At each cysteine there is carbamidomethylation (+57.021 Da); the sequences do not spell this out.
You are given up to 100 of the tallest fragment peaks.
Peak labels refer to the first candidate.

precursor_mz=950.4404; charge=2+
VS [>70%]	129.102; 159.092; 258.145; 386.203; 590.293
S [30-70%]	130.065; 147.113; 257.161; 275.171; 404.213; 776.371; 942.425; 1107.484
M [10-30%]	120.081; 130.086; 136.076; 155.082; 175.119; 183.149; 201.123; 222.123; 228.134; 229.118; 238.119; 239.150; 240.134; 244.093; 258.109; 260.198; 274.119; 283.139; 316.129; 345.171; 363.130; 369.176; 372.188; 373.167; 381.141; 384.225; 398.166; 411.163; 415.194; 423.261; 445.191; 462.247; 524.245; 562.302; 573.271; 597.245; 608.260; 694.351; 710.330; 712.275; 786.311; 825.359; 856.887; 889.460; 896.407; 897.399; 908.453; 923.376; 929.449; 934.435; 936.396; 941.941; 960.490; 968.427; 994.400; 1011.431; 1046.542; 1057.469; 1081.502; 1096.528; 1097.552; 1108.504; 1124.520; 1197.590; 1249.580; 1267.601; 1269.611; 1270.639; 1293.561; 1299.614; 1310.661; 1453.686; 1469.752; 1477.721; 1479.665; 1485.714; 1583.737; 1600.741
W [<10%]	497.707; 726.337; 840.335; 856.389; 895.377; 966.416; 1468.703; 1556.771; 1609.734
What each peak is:
y1 +K: 147.113
y2 +Q: 275.171
y3 +E: 404.213
y4 +W: 590.293
y5 +W: 776.371
y6 +I: 889.460
y7 +A: 960.490
y8 +H: 1097.552
y10 +SD: 1299.614
b3 +(+43.01)-KQD: 415.194
b8: 1011.431
b9 +I: 1124.520
y1-H2O: 129.102
y1-NH3: 130.086
y2-H2O: 257.161
y2-NH3: 258.145
y3-H2O: 386.203
y4-NH3: 573.271
y13-NH3++: 856.389
b2-NH3: 283.139
b3-NH3: 398.166
b6-NH3: 786.311
b8-NH3: 994.400
b8-NH3++: 497.707
b9-NH3: 1107.484
b10-NH3: 1293.561
parent-NH3++: 941.941
int QD: 244.093
int EQ: 258.109
int WS: 274.119
int WE: 316.129
int WW-CO: 345.171
int WW: 373.167
int SDHA: 411.163
Imm-W: 159.092
y13-NH3++ 13C: 856.887
Interpretation: (+43.01)-KQDWSDHAIWWEQK
Estimated probability: 99%
Chemical formula: C87H118N24O25
Explained intensity: 56%
Bond coverage: 10 of 13
From protein: Fermitin family homolog 3 (FERMT3, Q86UX7)
Residues: 56-69
Species: Homo sapiens
Stretches of unproven order: K1-D3, S5-D6

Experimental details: The sample originates from Homo sapiens. The protease here was trypsin. The method of fragmentation was HCD.